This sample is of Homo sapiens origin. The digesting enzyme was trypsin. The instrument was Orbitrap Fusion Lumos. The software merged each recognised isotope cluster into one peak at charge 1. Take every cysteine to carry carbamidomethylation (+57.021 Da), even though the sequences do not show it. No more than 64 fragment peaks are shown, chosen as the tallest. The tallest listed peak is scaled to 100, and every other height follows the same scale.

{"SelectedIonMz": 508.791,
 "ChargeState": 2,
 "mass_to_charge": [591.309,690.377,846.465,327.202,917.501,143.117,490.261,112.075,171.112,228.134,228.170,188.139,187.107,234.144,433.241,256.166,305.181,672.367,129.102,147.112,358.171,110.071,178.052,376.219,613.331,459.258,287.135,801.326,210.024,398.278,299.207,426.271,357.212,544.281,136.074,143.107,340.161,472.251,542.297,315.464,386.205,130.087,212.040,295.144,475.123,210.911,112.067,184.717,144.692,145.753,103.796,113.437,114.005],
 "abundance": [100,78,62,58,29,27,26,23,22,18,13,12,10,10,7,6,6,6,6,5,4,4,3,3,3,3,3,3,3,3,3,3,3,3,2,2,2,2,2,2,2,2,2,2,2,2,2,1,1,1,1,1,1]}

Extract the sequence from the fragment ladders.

The precursor ion (m/z 508.791, charge 2+) has a neutral mass of 1015.567 Da.

y series, C-terminal residue first, counted from water plus a proton (19.018):
y1 147.112: +128.094 = K
y2 234.144: +87.032 = S
y3 305.181: +71.037 = A
y4 376.219: +71.038 = A
y5 433.241: +57.022 = G
y6 490.261: +57.020 = G
y7 591.309: +101.048 = T
y8 690.377: +99.068 = V
y? 846.465: +156.088 = maybe R, or G + V; order not shown
y? 917.501: +71.036 = A
Beyond the last y ion, up to the whole peptide (MH+): 99.07 = V

For the b series, read from the N-terminus and start from a proton (1.007):
b2 171.112: +170.105 = maybe A + V, or G + L/I; order not shown
b? 327.202: +156.090 = maybe R, or G + V; order not shown
b? 426.271: +99.069 = V

Result: VA<156.090>VTGGAASK, incomplete where a mass is shown.

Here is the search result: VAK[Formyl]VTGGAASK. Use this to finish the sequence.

156.090 Da is K[Formyl], whose residues add up to 156.090.
The peptide's calculated mass is 1015.566 Da.

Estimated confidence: highly likely
Peak assignments:
- y1-H2O, 129.102
- y1-NH3, 130.087
- a2, 143.117
- y1, 147.112
- b2, 171.112
- int. AK[Formyl], 228.134
- int. K[Formyl]V-CO, 228.170
- y2, 234.144
- int. K[Formyl]V, 256.166
- int. TGGA, 287.135
- a3, 299.207
- y3, 305.181
- b3, 327.202
- int. K[Formyl]VT, 357.212
- y4, 376.219
- a4, 398.278
- b4, 426.271
- y5, 433.241
- y10^2, 459.258
- y6-H2O, 472.251
- y6, 490.261
- y7, 591.309
- y8-H2O, 672.367
- y8, 690.377
- y9, 846.465
- y10, 917.501